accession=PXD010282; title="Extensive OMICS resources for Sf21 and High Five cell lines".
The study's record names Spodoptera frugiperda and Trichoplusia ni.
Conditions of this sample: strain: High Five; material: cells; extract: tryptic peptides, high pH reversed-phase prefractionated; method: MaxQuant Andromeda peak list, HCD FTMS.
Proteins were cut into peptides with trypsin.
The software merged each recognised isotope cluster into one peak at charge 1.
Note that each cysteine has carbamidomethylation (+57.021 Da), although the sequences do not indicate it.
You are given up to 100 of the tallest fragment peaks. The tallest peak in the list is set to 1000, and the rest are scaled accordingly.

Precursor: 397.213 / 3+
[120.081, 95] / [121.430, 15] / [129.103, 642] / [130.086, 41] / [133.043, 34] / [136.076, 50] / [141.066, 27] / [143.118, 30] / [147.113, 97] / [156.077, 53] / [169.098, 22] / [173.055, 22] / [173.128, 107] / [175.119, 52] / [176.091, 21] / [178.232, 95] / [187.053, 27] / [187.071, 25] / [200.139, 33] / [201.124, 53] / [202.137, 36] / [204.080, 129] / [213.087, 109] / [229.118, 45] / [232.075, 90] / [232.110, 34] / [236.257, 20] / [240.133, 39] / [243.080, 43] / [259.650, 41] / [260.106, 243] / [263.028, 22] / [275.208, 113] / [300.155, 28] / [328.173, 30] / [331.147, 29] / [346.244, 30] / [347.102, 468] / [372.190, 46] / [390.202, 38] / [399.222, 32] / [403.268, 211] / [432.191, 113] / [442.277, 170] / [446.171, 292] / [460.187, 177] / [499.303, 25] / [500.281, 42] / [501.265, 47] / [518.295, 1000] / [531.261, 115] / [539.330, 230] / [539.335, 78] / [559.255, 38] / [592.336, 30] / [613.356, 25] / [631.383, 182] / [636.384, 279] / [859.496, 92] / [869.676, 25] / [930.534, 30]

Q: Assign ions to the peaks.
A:
- y1, 147.113
- y2, 275.208
- y3, 346.244
- y4, 403.268
- y4^2, 202.137
- y5, 518.295
- y5^2, 259.650
- y6, 631.383
- y8, 859.496
- y9, 930.534
- b2, 260.106
- b3, 331.147
- b4, 446.171
- b5, 559.255
- y1-H2O, 129.103
- y1-NH3, 130.086
- y5-NH3, 501.265
- a2, 232.110
- a5, 531.261
- internal-ADL, 300.155
- internal-CAD, 347.102
- internal-N(deam)GAK, 372.190
- internal-LIN(deam)G, 399.222
- internal-CADL, 460.187
- imm C(cam), 133.043

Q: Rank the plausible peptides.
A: VCADLIN(deam)GAKK
Confidence in the match: secure, 99%

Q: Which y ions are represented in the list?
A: y1, y2, y3, y4, y5, y6, y8 and y9.

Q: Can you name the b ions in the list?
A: b2, b3, b4 and b5.

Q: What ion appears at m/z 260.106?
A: The ion at m/z 260.106 is b2, corresponding to the first 2 residues (VC), charge 1+.

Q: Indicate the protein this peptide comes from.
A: Small ribosomal subunit protein uS10 (SFRICE_016791, A0A2H1WSU2, Spodoptera frugiperda), residues 192 to 202 (not unique: other genes encoding it, 2).